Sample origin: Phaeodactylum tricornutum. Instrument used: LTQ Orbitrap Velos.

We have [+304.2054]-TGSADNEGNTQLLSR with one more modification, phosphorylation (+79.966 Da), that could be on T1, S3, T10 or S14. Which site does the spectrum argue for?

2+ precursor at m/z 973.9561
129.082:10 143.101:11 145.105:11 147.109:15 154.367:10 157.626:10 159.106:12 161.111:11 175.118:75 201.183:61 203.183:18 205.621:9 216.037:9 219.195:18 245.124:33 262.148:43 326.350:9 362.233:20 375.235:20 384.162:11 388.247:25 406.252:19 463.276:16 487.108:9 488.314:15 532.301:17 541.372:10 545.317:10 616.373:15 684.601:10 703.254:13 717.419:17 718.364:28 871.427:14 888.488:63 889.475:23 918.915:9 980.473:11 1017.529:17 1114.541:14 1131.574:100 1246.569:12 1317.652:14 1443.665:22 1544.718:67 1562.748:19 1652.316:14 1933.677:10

The modification resides on S3; written in full, [+304.2054]-TGS[+79.9663]ADNEGNTQLLSR. The fragment evidence, b1 at 406.252 and b2 at 463.276, agrees with S3 but not with T1. A fit to y8 at 888.488, y9 at 1017.529 and y10 at 1131.574 is obtained with S3 and not with T10. The signal assigned to y2 at 262.148, y8 at 888.488 and y10 at 1131.574 is compatible with S3 and not with S14.

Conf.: high
What each peak is: 1131.574 -> y10, 175.118 -> y1, 888.488 -> y8, 262.148 -> y2, 245.124 -> y2-NH3, 718.364 -> b5-H3PO4, 1443.665 -> y14-H3PO4, 375.235 -> y3, 406.252 -> b1, 1017.529 -> y9, 717.419 -> y6, 532.301 -> b3-H3PO4, 463.276 -> b2, 616.373 -> y5, 488.314 -> y4, 1114.541 -> y10-NH3, 1317.652 -> y12, 1246.569 -> y11